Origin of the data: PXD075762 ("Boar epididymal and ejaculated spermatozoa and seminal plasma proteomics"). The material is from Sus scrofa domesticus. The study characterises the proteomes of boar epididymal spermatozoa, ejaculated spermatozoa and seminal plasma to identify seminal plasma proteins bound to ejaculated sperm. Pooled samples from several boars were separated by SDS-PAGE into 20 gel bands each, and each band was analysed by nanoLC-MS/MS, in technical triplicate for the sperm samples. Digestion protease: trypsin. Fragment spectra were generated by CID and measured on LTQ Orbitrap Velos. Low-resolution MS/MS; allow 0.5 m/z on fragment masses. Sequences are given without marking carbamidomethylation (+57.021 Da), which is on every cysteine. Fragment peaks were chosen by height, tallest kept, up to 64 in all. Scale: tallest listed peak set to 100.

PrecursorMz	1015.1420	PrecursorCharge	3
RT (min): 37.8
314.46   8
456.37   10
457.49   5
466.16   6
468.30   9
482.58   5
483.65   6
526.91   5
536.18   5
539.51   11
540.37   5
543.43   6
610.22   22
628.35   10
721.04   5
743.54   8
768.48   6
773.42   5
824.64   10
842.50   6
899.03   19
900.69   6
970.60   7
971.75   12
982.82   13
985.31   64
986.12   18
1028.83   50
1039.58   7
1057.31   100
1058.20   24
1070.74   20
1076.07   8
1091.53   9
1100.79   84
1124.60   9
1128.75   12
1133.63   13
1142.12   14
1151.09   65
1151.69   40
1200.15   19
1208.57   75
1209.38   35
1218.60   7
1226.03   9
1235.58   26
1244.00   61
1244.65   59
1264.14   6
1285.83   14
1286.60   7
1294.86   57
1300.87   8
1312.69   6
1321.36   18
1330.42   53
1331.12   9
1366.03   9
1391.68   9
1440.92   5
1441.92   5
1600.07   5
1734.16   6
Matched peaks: y9 at 1070.74 | y13 at 1440.92 | y13 2+ at 721.04 | y19 2+ at 985.31 | y20 2+ at 1028.83 | y21 2+ at 1057.31 | y22 2+ at 1100.79 | y23 2+ at 1151.09 | y24 2+ at 1208.57 | y25 2+ at 1244.00 | y26 2+ at 1294.86 | y27 2+ at 1330.42 | y28 2+ at 1366.03 | b5 at 456.37 | b7 at 628.35 | b29 2+ at 1391.68 | y22-H2O 2+ at 1091.53 | y23-H2O 2+ at 1142.12 | y26-H2O 2+ at 1285.83 | y27-H2O 2+ at 1321.36 | b7-H2O at 610.22 | y13 isotope at 1441.92
Assignment: LEAAATADTSGSPAGTTTVAAESSEREGYSR
Certainty: 0.99
Also possible: none found
Modifications: none
Calculated monoisotopic mass: 3042.4014 Da
Explained intensity: 60%
Source protein: Adenosine 5'-monophosphoramidase HINT3 (HINT3, A0A8D0JUM2)
Location: 16-46
Species: Sus scrofa
Stretches of unproven order: L1-A3, P13-T18, V19-E22, S23-Y29, S30-R31